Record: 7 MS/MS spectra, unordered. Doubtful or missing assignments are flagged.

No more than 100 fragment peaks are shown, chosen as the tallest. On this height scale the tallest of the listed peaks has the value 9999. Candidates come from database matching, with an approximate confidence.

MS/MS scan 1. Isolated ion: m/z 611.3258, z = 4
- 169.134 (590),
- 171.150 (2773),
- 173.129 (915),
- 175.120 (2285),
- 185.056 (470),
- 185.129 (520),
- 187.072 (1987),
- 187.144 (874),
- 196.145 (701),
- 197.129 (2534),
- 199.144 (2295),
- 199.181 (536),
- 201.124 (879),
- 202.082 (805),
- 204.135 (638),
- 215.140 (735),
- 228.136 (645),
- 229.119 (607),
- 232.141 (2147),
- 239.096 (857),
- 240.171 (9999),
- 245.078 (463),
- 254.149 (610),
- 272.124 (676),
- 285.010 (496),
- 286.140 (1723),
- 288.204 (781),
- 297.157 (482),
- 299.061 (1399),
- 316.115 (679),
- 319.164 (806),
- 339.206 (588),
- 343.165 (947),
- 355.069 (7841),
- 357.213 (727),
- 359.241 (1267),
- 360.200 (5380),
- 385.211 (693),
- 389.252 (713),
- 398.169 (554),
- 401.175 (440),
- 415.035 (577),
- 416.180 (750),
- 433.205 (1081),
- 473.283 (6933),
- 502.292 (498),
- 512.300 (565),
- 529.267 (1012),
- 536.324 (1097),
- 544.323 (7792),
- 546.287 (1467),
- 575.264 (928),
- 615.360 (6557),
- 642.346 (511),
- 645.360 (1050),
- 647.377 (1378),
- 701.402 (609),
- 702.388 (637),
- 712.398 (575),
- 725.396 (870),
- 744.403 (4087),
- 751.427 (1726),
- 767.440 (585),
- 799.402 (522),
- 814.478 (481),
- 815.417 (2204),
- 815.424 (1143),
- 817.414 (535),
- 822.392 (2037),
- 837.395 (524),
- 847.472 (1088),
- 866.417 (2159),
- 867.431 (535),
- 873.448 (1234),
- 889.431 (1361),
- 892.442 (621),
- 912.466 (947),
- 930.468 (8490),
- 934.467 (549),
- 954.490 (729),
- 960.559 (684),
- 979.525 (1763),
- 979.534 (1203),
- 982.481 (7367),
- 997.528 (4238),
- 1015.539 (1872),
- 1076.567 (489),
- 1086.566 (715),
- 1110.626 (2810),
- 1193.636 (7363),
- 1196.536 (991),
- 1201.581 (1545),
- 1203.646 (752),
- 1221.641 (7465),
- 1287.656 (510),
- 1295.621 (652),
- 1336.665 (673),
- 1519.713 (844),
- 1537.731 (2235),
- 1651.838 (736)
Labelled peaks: 175.120 -> y1, 232.141 -> y2, 360.200 -> y3, 473.283 -> y4, 544.323 -> y5, 615.360 -> y6, 744.403 -> y7, 873.448 -> y8, 930.468 -> y9, 1086.566 -> y11, 1201.581 -> y12, 815.424 -> y16(2+), 199.144 -> b2, 712.398 -> b6, 1015.539 -> b9, 912.466 -> y9-H2O, 997.528 -> b9-H2O, 1110.626 -> b10-H2O, 171.150 -> a2, 1221.641 -> prec(2+), 272.124 -> DGV internal, 286.140 -> IDG internal, 316.115 -> GEE internal, 385.211 -> IDGV internal
Rank 1: VVINK(+43.01)DTTTIIDGVGEEAAIQGR (85%); alternatively something unlisted (15%)
Share of listed intensity explained: 44% | Stretches of unproven order: I3-D6, G13-V14

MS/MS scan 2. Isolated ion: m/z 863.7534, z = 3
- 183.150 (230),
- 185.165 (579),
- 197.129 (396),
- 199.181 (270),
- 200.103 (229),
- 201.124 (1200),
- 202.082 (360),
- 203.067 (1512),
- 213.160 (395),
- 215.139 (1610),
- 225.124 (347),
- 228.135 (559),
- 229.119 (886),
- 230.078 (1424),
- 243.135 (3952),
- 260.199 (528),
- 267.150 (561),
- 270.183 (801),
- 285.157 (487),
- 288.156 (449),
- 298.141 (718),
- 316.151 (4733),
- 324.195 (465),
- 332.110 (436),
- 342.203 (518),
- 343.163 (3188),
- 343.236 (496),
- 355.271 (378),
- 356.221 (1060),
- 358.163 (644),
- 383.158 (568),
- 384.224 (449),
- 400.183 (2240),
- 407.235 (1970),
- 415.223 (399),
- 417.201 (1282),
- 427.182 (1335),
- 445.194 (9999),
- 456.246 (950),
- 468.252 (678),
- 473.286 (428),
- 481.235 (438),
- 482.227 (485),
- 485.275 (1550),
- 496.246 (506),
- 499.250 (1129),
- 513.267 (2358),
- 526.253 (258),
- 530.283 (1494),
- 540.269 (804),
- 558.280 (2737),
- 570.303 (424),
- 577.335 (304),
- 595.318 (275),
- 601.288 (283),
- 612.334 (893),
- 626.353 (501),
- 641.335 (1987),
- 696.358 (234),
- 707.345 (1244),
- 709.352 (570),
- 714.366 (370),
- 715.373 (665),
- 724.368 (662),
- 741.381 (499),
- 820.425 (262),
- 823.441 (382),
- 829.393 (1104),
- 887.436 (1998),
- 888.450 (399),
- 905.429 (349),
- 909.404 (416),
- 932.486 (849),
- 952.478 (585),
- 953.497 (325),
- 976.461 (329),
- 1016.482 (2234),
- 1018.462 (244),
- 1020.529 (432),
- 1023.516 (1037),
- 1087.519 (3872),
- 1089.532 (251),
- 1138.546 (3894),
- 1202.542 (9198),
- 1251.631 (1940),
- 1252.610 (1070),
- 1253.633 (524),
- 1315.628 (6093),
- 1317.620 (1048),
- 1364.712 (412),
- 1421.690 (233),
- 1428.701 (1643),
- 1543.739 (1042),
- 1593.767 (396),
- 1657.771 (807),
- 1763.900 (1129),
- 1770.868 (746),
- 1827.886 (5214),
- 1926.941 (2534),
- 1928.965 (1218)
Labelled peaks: 260.199 -> y2, 407.235 -> y3, 570.303 -> y4, 641.335 -> y5, 829.393 -> y6, 1016.482 -> y17(2+), 1251.631 -> y21(2+), 203.067 -> b2, 316.151 -> b3, 445.194 -> b4, 558.280 -> b5, 714.366 -> b7, 343.236 -> y3-CH4SO, 577.335 -> y5-CH4SO, 298.141 -> b3-H2O, 427.182 -> b4-H2O, 540.269 -> b5-H2O, 696.358 -> b7-H2O, 288.156 -> a3, 417.201 -> a4, 530.283 -> a5, 270.183 -> IVG internal, 285.157 -> GIN internal, 324.195 -> EIV-H2O internal, 342.203 -> EIV internal, 343.163 -> IND internal, 356.221 -> IEI internal, 358.163 -> DIE internal, 384.224 -> VGIN internal, 400.183 -> GIND internal, 456.246 -> INDL internal
Rank 1: SDIEIVGINDLLDAEYM(+57.02)AYM(+15.99)LK (70%); alternatively something unlisted (30%)

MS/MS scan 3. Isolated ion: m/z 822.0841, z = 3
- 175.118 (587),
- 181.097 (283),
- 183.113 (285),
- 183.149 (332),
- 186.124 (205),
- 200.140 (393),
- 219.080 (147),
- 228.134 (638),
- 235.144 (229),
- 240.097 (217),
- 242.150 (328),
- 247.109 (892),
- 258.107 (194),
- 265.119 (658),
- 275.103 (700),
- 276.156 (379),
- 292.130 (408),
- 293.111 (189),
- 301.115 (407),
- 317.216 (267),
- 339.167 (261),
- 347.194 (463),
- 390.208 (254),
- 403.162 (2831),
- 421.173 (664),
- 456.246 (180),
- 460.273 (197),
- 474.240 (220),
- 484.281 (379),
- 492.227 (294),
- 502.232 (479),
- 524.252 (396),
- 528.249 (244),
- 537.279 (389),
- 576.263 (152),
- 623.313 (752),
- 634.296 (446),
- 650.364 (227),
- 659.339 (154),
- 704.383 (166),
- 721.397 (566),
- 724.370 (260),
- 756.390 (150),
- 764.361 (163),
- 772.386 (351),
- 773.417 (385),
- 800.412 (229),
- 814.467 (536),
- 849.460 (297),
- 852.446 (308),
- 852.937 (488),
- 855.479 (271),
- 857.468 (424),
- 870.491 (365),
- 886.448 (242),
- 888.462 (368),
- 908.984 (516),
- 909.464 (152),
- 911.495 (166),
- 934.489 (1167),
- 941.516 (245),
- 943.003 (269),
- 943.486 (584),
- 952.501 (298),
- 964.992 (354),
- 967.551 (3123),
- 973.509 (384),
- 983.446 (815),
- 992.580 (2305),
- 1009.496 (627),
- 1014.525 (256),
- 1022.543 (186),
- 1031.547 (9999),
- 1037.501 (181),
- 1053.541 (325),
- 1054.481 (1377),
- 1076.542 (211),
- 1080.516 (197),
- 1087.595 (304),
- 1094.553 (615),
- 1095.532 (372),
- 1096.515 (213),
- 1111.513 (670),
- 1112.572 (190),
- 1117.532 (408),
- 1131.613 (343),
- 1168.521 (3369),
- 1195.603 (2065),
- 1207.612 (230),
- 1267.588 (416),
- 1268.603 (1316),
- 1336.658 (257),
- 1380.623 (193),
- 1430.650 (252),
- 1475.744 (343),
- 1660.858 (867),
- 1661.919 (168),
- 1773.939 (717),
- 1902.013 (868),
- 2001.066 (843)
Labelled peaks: 276.156 -> y2, 347.194 -> y3, 460.273 -> y4, 814.467 -> y7, 1475.744 -> y13, 852.446 -> y15(2+), 908.984 -> y16(2+), 1022.543 -> y18(2+), 293.111 -> b2, 421.173 -> b3, 967.551 -> y8-H2O, 484.281 -> y8-H2O(2+), 275.103 -> b2-H2O, 403.162 -> b3-H2O, 502.232 -> b4-H2O, 265.119 -> a2
Rank 1: EYQVQLDIAM(+15.99)QSGK(+43.01)PKEIAEK (25%); alternatively EYQVQLDIAM(+15.99)QSGKPK(+43.01)EIAEK (15%); alternatively something unlisted (60%)
The peaks do not settle the modification site.

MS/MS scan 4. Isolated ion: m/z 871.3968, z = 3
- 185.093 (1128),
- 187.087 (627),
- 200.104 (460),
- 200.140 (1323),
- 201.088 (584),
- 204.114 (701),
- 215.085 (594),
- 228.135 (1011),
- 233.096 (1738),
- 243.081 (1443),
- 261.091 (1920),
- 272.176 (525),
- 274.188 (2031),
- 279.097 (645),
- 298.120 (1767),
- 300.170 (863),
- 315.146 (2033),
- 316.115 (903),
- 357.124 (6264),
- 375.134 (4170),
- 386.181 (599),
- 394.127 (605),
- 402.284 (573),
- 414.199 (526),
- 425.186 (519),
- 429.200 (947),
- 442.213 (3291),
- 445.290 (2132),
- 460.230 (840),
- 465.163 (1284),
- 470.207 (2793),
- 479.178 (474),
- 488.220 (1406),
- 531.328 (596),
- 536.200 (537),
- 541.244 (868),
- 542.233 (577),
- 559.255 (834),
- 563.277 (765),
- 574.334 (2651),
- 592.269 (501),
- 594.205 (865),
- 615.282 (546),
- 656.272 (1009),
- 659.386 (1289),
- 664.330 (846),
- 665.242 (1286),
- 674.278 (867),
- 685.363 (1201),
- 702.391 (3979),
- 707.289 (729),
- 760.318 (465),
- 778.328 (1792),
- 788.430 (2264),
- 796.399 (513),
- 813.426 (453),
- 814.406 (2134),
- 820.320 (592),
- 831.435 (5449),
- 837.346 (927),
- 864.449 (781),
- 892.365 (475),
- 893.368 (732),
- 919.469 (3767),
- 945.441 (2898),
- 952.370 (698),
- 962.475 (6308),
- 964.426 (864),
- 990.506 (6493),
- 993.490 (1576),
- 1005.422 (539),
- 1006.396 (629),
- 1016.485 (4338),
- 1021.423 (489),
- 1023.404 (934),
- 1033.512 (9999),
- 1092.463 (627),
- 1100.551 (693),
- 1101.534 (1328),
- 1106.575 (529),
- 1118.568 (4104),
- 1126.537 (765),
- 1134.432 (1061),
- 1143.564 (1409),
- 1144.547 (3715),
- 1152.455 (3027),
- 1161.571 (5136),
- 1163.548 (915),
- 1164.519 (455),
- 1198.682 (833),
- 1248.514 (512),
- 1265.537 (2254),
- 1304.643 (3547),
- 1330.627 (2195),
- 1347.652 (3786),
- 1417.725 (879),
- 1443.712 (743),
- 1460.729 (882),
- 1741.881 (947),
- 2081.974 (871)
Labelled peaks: 274.188 -> y2, 445.290 -> y3, 574.334 -> y4, 702.391 -> y5, 831.435 -> y6, 962.475 -> y7, 1033.512 -> y8, 1161.571 -> y9, 1347.652 -> y10, 1460.729 -> y11, 261.091 -> b2, 375.134 -> b3, 488.220 -> b4, 559.255 -> b5, 674.278 -> b6, 837.346 -> b7, 952.370 -> b8, 1023.404 -> b9, 1152.455 -> b10, 1265.537 -> b11, 685.363 -> y5-NH3, 813.426 -> y6-H2O, 814.406 -> y6-NH3, 945.441 -> y7-NH3, 1016.485 -> y8-NH3, 1143.564 -> y9-H2O, 1144.547 -> y9-NH3, 1330.627 -> y10-NH3, 1443.712 -> y11-NH3, 243.081 -> b2-H2O, 357.124 -> b3-H2O, 470.207 -> b4-H2O, 541.244 -> b5-H2O, 542.233 -> b5-NH3, 656.272 -> b6-H2O, 820.320 -> b7-NH3, 1248.514 -> b11-NH3, 233.096 -> a2, 200.104 -> QA internal, 200.140 -> NI-CO internal, 201.088 -> AE internal, 228.135 -> NI internal, 272.176 -> LW-CO internal, 279.097 -> DY internal, 300.170 -> LW internal, 315.146 -> WQ internal, 316.115 -> DAE internal, 386.181 -> WQA internal, 394.127 -> DYD internal, 414.199 -> NIAD internal, 429.200 -> DAEL internal, 465.163 -> ADYD internal, 479.178 -> YDAE internal
Rank 1: EMNIADYDAELWQAMEQEK(+43.01)VR (90%)
Share of listed intensity explained: 65% | Stretches of unproven order: E1-M2, V20-R21

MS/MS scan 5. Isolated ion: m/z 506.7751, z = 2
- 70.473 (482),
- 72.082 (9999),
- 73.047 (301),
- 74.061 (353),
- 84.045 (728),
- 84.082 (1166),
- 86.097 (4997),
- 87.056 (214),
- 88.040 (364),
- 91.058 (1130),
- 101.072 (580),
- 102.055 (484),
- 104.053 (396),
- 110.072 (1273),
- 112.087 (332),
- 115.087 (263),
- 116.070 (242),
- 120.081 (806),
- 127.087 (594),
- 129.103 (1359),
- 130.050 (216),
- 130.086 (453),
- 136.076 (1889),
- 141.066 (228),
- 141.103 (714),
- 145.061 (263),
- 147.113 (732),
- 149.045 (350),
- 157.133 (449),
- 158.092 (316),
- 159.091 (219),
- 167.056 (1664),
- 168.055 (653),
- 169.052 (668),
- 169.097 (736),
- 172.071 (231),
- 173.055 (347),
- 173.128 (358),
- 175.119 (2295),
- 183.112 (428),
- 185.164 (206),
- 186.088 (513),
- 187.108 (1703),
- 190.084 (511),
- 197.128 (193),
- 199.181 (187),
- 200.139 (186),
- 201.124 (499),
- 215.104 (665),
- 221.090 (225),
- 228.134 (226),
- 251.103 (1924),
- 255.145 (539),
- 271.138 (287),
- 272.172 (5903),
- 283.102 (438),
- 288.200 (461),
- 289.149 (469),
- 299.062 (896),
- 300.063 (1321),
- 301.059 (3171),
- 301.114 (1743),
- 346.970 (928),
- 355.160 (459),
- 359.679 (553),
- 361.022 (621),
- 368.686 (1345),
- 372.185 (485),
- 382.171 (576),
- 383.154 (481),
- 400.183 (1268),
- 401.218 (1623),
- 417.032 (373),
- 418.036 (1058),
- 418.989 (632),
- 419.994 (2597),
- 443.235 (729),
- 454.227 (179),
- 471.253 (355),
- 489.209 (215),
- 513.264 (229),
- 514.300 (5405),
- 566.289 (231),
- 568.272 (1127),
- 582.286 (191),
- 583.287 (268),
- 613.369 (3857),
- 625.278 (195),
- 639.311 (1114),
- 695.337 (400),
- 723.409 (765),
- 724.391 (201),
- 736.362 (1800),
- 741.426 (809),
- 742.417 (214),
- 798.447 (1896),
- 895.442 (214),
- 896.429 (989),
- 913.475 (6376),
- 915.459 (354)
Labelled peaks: 175.119 -> y1, 272.172 -> y2, 401.218 -> y3, 514.300 -> y4, 613.369 -> y5, 741.426 -> y6, 798.447 -> y7, 913.475 -> y8, 215.104 -> b2, 400.183 -> b4, 158.092 -> y1-NH3, 255.145 -> y2-NH3, 723.409 -> y6-H2O, 382.171 -> b4-H2O, 383.154 -> b4-NH3, 187.108 -> a2, 145.061 -> N(+0.98)G-CO internal, 173.055 -> N(+0.98)G internal, 186.088 -> GQ internal, 200.139 -> QV-CO internal, 228.134 -> QV internal, 301.114 -> N(+0.98)GQ internal, 72.082 -> V immonium, 84.045 -> E-H2O immonium, 86.097 -> L/I immonium, 101.072 -> Q immonium, 102.055 -> E immonium, 112.087 -> R-NH3 immonium
Rank 1: VN(+0.98)GQVIEPR (99%)
Share of listed intensity explained: 53% | Stretches of unproven order: none

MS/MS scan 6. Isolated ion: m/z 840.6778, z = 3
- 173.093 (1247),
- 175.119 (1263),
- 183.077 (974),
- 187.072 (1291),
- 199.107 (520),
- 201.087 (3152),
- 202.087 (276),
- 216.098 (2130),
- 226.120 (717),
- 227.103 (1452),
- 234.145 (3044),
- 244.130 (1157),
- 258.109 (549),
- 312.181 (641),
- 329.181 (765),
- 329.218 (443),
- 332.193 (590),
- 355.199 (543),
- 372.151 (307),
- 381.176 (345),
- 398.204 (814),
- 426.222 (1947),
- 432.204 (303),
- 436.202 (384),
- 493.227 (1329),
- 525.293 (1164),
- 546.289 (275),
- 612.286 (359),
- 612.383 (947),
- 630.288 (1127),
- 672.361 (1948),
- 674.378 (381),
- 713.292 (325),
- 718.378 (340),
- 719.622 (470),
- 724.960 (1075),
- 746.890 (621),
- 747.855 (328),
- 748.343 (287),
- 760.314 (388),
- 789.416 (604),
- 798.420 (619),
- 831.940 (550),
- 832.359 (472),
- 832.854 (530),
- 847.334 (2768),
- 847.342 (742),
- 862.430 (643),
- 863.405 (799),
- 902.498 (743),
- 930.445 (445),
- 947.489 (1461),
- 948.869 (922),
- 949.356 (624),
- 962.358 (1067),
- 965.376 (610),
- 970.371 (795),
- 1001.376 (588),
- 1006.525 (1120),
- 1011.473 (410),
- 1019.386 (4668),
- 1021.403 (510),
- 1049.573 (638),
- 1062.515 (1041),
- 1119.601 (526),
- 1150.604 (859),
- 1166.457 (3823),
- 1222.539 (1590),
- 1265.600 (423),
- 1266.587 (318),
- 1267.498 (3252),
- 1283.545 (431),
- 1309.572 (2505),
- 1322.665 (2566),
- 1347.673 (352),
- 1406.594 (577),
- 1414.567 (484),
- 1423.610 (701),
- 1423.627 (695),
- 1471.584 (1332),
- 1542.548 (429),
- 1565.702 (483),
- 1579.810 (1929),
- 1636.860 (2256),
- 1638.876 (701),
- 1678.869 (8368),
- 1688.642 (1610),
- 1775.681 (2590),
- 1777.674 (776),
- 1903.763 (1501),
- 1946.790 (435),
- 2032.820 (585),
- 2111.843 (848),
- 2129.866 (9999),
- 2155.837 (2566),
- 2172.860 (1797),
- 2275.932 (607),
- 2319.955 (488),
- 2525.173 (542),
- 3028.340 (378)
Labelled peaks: 234.145 -> y2, 436.202 -> y4, 493.227 -> y5, 630.288 -> y6, 847.334 -> y8, 962.358 -> y9, 1019.386 -> y10, 1166.457 -> y11, 1267.498 -> y12, 1414.567 -> y13, 1471.584 -> y14, 1688.642 -> y16, 1775.681 -> y17, 1946.790 -> y18, 2172.860 -> y20, 724.960 -> y20(3+), 2319.955 -> y21, 201.087 -> b2, 1001.376 -> y10-H2O, 965.376 -> y18-NH3(2+), 2155.837 -> y20-NH3, 183.077 -> b2-H2O, 173.093 -> a2, 398.204 -> PEK(+43.01) internal
Rank 1: EAFPEK(+43.01)SGC(+57.02)GFTFGDGC(+57.02)HGSDSK (90%)
Share of listed intensity explained: 35% | Stretches of unproven order: E1-A2, P4-E5, G8-C9, G16-C17, S20-D21, S22-K23

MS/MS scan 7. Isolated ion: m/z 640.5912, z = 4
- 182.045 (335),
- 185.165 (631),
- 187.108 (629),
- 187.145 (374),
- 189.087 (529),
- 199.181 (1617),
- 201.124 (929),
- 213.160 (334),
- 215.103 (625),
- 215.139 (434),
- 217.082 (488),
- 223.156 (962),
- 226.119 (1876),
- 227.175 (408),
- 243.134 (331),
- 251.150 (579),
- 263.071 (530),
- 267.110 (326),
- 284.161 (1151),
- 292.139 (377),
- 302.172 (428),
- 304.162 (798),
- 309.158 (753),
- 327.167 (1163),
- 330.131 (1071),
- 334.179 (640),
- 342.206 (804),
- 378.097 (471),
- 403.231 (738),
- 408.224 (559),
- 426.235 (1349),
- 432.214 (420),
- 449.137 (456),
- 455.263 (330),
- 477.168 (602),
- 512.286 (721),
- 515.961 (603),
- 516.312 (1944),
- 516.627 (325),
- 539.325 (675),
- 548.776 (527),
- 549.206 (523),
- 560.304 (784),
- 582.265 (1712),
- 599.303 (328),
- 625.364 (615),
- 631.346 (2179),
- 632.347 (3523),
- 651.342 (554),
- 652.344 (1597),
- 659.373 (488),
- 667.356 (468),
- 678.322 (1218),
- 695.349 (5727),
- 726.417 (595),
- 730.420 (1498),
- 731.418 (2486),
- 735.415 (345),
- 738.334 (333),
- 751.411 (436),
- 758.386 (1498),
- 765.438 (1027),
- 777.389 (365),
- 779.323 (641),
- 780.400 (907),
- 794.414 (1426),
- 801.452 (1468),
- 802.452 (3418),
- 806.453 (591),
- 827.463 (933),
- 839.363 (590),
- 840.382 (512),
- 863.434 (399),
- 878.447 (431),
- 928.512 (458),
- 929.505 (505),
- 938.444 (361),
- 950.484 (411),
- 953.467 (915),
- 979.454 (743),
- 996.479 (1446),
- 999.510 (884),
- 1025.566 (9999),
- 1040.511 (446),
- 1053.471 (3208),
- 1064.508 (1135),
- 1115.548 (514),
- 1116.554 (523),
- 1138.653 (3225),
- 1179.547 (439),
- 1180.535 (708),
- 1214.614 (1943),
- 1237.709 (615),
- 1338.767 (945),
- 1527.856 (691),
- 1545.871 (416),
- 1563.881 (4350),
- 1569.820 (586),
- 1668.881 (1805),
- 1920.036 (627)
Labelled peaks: 512.286 -> y4, 625.364 -> y5, 726.417 -> y6, 827.463 -> y7, 928.512 -> y8, 1025.566 -> y9, 1138.653 -> y10, 1237.709 -> y11, 1338.767 -> y12, 1563.881 -> y14, 560.304 -> y15(3+), 582.265 -> b5, 695.349 -> b6, 794.414 -> b7, 996.479 -> b9, 1545.871 -> y14-H2O, 292.139 -> b2-NH3, 678.322 -> b6-NH3, 777.389 -> b7-NH3, 863.434 -> b8-H2O, 979.454 -> b9-NH3, 667.356 -> a6, 309.158 -> PQT-H2O internal, 327.167 -> PQT internal, 426.235 -> PQTV internal
Rank 1: K(+43.01)HESGIVSDPQTVLPTTTLHEVK (90%)
Share of listed intensity explained: 38% | Stretches of unproven order: K1-G5, P10-Q11, H20-K23

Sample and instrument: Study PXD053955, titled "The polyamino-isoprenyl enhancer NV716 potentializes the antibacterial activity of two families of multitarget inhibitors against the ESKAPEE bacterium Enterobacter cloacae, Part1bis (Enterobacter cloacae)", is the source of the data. Organism(s): Enterobacter cloacae. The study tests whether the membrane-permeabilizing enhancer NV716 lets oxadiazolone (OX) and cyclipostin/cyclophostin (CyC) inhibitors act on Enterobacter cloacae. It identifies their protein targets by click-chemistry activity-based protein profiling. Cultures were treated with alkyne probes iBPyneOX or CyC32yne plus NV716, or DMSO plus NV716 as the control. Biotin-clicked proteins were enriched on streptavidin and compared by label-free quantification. The proteins were cleaved with trypsin. Data were collected on Q Exactive Plus. These are deconvoluted peaks, so an ion of higher charge, the precursor included, can appear at its 1+ m/z.